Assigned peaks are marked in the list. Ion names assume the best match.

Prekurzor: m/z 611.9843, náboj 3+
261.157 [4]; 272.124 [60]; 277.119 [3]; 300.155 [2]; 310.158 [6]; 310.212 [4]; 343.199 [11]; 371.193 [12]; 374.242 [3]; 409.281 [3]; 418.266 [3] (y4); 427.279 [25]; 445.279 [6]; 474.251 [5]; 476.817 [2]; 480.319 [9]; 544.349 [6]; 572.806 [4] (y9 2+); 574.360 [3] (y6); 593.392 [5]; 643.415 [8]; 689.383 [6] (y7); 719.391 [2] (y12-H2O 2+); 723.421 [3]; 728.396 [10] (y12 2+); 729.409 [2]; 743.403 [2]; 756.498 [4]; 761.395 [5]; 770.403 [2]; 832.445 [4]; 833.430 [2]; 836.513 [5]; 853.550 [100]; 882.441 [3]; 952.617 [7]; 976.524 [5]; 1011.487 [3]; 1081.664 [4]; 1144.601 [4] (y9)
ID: SFGSPTITK(+226.08)DGVTVAK
Reliability: uncertain

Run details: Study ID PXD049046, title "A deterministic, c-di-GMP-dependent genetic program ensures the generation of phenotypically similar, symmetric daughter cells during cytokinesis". Species of origin: Myxococcus xanthus. Sample details: material: cells; treatment: biotin 100 µM and cephalexin 35 µg/ml; time: 4 h; medium: 1% CTT liquid medium; extract: streptavidin enrichment of biotinylated proteins, on-bead tryptic digest. Enzyme: trypsin. Fragment spectra were generated by HCD and measured on Orbitrap Exploris 480.